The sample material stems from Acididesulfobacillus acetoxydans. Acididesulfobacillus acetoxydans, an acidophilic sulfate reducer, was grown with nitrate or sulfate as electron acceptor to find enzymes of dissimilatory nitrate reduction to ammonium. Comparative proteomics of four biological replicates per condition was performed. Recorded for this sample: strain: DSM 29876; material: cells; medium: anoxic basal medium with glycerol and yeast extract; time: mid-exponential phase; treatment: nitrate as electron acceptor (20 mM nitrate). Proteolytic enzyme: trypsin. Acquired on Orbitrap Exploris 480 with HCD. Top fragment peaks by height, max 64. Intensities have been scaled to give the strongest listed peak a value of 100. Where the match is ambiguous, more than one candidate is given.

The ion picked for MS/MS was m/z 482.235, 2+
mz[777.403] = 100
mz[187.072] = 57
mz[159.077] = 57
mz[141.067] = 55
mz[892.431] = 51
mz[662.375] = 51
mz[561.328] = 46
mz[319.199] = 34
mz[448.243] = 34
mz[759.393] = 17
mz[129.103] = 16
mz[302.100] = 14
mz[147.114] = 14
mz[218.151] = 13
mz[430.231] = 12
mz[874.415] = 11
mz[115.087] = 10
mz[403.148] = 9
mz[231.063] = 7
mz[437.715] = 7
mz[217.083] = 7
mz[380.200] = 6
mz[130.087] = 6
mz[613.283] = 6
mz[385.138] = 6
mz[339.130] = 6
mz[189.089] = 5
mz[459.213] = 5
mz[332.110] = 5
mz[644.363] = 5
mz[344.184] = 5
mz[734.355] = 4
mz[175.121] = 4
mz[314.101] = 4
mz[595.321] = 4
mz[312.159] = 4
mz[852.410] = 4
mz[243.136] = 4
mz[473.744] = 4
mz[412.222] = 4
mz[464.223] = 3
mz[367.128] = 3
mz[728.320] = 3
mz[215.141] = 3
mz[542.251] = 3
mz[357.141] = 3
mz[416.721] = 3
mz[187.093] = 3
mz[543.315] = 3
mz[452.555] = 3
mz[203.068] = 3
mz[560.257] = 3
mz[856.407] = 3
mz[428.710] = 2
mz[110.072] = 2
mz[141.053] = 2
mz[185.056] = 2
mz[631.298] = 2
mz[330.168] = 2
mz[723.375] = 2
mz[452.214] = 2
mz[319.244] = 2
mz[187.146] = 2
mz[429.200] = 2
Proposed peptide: ADDTLETAK
Match probability: 90%
Lower-ranked matches: none close
Mods: none
Chemical formula: C39H66N10O18
Intensity explained: 81%
Bond coverage: 8 of 8
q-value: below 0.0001
Protein match: Adenylate kinase (adk, A0A8S0WEI5)
Observed mass: 962.455 Da
Explained peaks: 777.40 (y7) | 187.07 (b2) | 159.08 (a2) | 892.43 (y8) | 662.38 (y6) | 561.33 (y5) | 319.20 (y3) | 448.24 (y4) | 759.39 (y7-18) | 129.10 (y1-18) | 302.10 (b3) | 147.11 (y1) | 218.15 (y2) | 430.23 (y4-18) | 874.42 (y8-18) | 403.15 (b4) | 231.06 (int DD) | 437.72 (y8-18^2+) | 217.08 (int DT) | 380.20 (y7-18^2+) | 130.09 (y1-17) | 385.14 (b4-18) | 189.09 (int DT-28) | 459.21 (int DTLE) | 332.11 (int DDT) | 644.36 (y6-18) | 344.18 (int TLE) | 314.10 (int DDT-18) | 312.16 (int DTL-18) | 243.14 (int LE) | 728.32 (b7-18) | 215.14 (int TL) | 543.32 (y5-18) | 203.07 (int DD-28) | 330.17 (int DTL) | 187.15 (int TL-28)